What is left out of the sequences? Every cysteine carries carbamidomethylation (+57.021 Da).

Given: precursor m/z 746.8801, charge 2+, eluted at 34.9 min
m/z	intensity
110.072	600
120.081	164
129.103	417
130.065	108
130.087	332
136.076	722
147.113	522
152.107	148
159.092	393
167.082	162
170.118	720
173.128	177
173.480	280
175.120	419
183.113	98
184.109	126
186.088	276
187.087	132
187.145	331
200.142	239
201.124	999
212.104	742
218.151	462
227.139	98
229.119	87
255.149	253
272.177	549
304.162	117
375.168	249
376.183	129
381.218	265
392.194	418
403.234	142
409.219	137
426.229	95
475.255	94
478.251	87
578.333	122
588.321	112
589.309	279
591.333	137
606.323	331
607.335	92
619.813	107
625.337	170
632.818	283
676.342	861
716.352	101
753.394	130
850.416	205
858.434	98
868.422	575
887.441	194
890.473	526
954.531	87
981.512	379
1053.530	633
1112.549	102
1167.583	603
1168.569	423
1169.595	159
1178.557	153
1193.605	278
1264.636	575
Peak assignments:
136.076 Imm-Y
159.092 Imm-W
175.120 y1+
201.124 a2+
229.119 b2+
304.162 y2+
375.168 int PNY
403.234 y3+
589.309 y4+
632.818 y9++
676.342 y5+
890.473 y6+
1053.530 y7+
1167.583 y8+
1264.636 y9+
Best hit: DIPNYK[hydroxyisobutyryl]SWVER (probable, 90%)
Elemental formula: C68H101N17O21 | Explained intensity: 36% | Backbone bonds with an ion: 9 of 10 | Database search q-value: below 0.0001 | Measured neutral mass: 1491.746 Da | Order not shown by the fragments: D1-I2

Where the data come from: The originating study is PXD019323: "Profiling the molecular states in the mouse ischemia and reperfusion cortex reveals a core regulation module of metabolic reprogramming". The sample analysed here came from Mus musculus. Proteolytic enzyme: trypsin. Fragmentation by HCD; spectra measured on Q Exactive Plus.